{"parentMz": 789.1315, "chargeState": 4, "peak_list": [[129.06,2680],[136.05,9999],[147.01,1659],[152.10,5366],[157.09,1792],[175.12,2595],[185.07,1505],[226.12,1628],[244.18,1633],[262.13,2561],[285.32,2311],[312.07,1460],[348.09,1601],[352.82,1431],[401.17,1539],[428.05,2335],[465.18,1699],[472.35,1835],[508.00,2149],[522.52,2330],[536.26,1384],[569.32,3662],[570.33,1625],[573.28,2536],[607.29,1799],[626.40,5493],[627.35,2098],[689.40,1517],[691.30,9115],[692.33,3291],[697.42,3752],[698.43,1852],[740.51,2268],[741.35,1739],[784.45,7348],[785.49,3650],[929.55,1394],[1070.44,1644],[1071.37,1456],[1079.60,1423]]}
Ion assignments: -
Possible sequences: no confident match
Neutral mass: 3152.497 Da

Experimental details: Sampled organism(s): Mus musculus. The spectra were recorded on Orbitrap Fusion Lumos. Low-resolution MS/MS; allow 0.5 m/z on fragment masses.